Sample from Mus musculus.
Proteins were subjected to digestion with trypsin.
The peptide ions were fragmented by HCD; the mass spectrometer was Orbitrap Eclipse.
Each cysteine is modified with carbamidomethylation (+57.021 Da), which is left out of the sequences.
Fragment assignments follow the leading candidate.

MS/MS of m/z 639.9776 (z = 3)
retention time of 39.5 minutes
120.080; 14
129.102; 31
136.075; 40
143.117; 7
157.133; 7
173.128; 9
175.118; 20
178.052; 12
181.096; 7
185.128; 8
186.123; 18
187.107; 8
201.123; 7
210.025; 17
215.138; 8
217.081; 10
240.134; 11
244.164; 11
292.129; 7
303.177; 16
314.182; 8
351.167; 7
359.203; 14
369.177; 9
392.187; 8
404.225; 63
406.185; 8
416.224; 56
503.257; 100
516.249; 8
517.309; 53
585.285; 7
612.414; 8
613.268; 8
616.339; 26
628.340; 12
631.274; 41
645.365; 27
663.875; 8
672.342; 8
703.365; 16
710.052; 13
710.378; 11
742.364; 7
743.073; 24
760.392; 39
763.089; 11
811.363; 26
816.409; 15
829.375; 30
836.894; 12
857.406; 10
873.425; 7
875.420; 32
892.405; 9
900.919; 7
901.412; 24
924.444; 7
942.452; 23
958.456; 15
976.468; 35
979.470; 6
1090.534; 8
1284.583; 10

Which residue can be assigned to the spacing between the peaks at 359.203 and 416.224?
Observed 57.021, residue mass 57.021, matched to glycine (G).

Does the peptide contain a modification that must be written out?
Yes, this peptide carries cyclisation to pyroglutamate on the N-terminus.

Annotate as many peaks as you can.
175.12  y1
359.20  y3
416.22  y4
503.26  y5
616.34  y6
703.37  y7
760.39  y8
875.42  y9
976.47  y10
240.13  b2
369.18  b3
516.25  b4
631.27  b5
829.38  b7
942.45  b8
857.41  y9-H2O
958.46  y10-H2O
351.17  b3-H2O
811.36  b7-H2O
406.19  b7-H2O^2+
924.44  b8-H2O
1284.58  b12-H2O
173.13  int. SL-CO
201.12  int. SL
215.14  int. TI
217.08  int. TD
585.29  int. PTITDG
120.08  immonium F

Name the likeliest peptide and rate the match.
[Gln->pyro-Glu]-QKEFDPTITDGSLSGPSR
Estimated probability: 0.99
Close rivals: n/a

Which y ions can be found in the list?
y1, y3, y4, y5, y6, y7, y8, y9 and y10.

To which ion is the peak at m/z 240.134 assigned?
You are looking at b2 at m/z 240.134, which corresponds to the first 2 residues (QK), charge 1+.

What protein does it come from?
Caldesmon 1 (Cald1, E9QA15), residues 118 to 135.

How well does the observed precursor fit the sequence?
The calculated value is m/z 639.9778, and the resulting error is -0.3 ppm.